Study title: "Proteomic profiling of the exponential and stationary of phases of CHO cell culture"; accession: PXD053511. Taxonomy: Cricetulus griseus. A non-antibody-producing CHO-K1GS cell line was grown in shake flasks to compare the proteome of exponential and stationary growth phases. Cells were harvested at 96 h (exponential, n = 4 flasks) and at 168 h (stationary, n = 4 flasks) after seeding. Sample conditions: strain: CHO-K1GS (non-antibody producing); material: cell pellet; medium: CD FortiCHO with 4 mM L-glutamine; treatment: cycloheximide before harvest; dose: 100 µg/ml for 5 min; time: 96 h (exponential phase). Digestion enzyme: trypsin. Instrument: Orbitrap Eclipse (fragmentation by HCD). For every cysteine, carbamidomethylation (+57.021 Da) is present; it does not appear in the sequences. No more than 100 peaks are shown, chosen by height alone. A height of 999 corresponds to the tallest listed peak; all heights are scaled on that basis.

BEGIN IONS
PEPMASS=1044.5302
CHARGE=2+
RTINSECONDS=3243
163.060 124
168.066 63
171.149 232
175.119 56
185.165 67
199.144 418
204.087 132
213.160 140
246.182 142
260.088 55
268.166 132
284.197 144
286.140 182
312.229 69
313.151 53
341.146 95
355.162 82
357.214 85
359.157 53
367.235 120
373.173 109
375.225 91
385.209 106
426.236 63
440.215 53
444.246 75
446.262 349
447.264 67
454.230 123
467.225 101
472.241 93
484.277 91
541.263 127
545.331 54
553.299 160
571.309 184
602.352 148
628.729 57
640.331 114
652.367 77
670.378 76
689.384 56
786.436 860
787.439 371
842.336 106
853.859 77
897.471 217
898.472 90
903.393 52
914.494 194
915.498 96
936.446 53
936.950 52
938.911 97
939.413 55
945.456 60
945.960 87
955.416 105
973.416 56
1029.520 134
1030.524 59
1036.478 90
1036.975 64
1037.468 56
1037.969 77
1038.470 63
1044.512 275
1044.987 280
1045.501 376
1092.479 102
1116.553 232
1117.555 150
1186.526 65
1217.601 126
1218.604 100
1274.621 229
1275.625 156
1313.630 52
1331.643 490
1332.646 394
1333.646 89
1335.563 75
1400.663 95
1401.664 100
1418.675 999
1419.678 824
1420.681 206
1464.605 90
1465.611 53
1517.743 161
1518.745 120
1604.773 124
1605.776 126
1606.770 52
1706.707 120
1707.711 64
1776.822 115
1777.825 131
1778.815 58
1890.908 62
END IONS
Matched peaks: 171.149 [a2+], 199.144 [b2+], 246.182 [y2+], 260.088 [internal GDS], 286.140 [internal LGD], 312.229 [b3+], 313.151 [internal QPS], 341.146 [internal DQP], 357.214 [y3-H2O+], 359.157 [internal GDSV], 373.173 [internal LGDS], 375.225 [y3+], 385.209 [internal VLGD], 446.262 [y4+], 447.264 [y4+ M+1], 484.277 [b5+], 541.263 [internal PSGVAE], 545.331 [y5+], 553.299 [b6-H2O+], 571.309 [b6+], 602.352 [y6+], 652.367 [b7-H2O+], 670.378 [b7+], 689.384 [y7+], 786.436 [y8+], 787.439 [y8+ M+1], 897.471 [y9-NH3+], 898.472 [y9-NH3+ M+1], 914.494 [y9+], 915.498 [y9+ M+1], 936.446 [y20-H2O++], 936.950 [y20-H2O++ M+1], 945.456 [y20++], 945.960 [y20++ M+1], 1029.520 [y10+], 1030.524 [y10+ M+1], 1116.553 [y11+], 1117.555 [y11+ M+1], 1217.601 [y12+], 1218.604 [y12+ M+1], 1274.621 [y13+], 1275.625 [y13+ M+1], 1313.630 [y14-H2O+], 1331.643 [y14+], 1332.646 [y14+ M+1], 1333.646 [y14+ M+2], 1400.663 [y15-H2O+], 1401.664 [y15-H2O+ M+1], 1418.675 [y15+], 1419.678 [y15+ M+1], 1420.681 [y15+ M+2], 1517.743 [y16+], 1518.745 [y16+ M+1], 1604.773 [y17+], 1605.776 [y17+ M+1], 1606.770 [y17+ M+2], 1776.822 [y19+], 1777.825 [y19+ M+1], 1778.815 [y19+ M+2]
Suggested sequence: VVLGDSVSGGTSDQPSGVAEVK
Posterior probability: 99%
Mods: none
Elemental formula: C87H146N24O35
Calculated monoisotopic mass: 2087.0382 Da
Error: +3.6 ppm
Cleavages seen: 18 of 21
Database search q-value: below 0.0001
Residues whose order the peaks leave open: G4-D5, V21-K22
Probably co-isolated: VLAVNQENEHLMEDYER/2 at m/z 1044.99, with 175.119 [y1+], 213.160 [b2+], 284.197 [b3+], 467.225 [y3+], 842.336 [y6+], 955.416 [y7+], 1092.479 [y8+], 1335.563 [y10+], 1464.605 [y11+], 1706.707 [y13+]